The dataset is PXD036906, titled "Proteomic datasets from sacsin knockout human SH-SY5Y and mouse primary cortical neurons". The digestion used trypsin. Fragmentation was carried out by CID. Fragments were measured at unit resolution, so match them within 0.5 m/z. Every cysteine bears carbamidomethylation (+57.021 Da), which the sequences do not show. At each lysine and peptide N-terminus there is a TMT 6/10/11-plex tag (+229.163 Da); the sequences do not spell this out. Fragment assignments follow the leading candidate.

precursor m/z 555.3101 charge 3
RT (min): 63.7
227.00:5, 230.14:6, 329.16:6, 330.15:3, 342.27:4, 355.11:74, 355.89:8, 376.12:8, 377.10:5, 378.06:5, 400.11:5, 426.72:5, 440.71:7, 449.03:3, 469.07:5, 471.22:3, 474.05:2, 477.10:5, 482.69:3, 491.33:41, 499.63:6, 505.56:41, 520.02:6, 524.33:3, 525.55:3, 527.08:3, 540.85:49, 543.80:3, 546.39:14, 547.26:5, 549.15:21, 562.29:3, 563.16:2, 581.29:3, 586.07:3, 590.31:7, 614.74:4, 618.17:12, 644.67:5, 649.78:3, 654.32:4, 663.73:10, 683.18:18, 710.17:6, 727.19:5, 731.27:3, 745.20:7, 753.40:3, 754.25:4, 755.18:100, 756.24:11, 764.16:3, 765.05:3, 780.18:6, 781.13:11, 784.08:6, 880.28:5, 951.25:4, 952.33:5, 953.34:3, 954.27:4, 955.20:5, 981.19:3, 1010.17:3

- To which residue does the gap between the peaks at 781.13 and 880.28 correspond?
  The step is 99.15; valine (V) has residue mass 99.07 and matches it.

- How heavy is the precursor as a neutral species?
  Mass (neutral) 1662.908 Da, computed as (m/z − 1.00728) × 3.

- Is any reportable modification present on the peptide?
  No, none.

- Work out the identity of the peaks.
  586.07 (y4); 683.18 (y5); 784.08 (y6); 781.13 (b4); 880.28 (b5); 981.19 (b6); 491.33 (b6^2+); 663.73 (b9^2+); 745.20 (b10^2+); 549.15 (parent-H2O^3+)

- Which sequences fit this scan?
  {"RFTFVTPTFYR": "strong"}

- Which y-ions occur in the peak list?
  y4, y5 and y6.